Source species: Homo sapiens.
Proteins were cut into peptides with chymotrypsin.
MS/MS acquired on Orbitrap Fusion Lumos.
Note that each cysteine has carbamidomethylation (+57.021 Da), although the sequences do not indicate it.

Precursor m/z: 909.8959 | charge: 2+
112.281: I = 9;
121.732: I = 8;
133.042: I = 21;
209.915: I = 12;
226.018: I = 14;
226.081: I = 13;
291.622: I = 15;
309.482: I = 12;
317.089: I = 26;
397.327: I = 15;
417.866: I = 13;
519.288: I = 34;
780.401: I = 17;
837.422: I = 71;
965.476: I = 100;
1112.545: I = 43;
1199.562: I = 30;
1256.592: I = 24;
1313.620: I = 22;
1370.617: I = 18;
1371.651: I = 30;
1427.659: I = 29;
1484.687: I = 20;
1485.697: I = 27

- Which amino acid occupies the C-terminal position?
  That is leucine or isoleucine (L/I).

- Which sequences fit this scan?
  #1 SSCGGGGGSFGAGGGFGSRSL [very strong, 99%]

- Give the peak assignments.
  133.042: imm. C(cam) | 317.089: b3-H2O | 519.288: y5 | 780.401: y8 | 837.422: y9 | 965.476: y11 | 1112.545: y12 | 1199.562: y13 | 1256.592: y14 | 1313.620: y15 | 1427.659: y17 | 1484.687: y18 | 1485.697: y18 13C

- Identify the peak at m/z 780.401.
  For m/z 780.401, the assignment is y8: the last 8 residues (GGFGSRSL), charge 1+.

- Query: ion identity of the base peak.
  Peak at m/z 965.476, assigned y11: the last 11 residues (GAGGGFGSRSL), charge 1+.

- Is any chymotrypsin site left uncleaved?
  Total missed: 2 (after F10 and F16).

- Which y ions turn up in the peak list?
  y5, y8, y9, y11, y12, y13, y14, y15, y17 and y18.